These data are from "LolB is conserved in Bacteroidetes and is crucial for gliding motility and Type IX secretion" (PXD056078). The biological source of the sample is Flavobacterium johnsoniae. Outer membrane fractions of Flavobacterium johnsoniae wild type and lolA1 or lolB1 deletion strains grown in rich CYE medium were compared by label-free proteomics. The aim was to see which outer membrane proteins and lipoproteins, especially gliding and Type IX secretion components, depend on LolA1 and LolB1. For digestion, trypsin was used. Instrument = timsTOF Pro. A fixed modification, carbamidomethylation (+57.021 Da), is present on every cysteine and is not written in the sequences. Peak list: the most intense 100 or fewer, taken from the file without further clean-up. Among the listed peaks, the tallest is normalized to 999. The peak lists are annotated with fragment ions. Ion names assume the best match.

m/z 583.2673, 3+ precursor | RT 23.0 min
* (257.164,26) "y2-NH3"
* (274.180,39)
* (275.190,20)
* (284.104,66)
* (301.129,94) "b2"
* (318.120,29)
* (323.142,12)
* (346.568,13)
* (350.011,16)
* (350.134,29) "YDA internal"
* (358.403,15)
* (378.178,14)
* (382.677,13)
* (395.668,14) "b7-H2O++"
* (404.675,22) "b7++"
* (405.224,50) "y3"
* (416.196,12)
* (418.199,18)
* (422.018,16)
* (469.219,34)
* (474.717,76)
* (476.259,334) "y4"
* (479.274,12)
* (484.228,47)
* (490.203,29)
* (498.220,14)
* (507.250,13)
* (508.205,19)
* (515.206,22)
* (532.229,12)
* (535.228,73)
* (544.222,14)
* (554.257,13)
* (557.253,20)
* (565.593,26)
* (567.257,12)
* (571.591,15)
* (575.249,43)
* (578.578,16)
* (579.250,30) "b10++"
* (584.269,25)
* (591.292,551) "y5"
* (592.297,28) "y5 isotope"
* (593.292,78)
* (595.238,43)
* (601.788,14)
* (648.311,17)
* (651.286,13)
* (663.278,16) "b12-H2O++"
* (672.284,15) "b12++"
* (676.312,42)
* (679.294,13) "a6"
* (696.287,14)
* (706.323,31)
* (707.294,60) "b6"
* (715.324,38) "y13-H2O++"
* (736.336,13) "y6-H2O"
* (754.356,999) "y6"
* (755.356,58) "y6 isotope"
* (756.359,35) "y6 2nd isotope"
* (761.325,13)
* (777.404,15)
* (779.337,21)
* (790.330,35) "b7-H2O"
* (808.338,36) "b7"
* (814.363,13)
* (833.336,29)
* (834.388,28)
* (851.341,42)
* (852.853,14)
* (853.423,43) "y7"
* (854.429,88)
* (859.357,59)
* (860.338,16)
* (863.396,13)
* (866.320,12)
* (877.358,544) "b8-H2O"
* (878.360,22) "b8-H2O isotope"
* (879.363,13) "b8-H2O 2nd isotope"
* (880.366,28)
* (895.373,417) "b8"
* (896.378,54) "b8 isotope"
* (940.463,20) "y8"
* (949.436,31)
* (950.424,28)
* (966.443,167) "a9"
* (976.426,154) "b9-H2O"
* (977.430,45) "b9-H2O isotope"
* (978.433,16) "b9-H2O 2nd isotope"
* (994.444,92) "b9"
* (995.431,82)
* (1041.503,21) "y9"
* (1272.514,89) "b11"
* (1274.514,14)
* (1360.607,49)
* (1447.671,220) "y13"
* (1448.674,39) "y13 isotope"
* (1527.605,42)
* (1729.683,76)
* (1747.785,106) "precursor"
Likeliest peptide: YHPHGDTSVYDAMVR, 99%
Mods: none
Monoisotopic mass: 1746.7784 Da
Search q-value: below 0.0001
Protein match: DNA gyrase subunit A (gyrA, A0A1J7BSC7)
Observed mass: 1746.780 Da
Stretches of unproven order: Y1-H2, P3-D6, M13-R15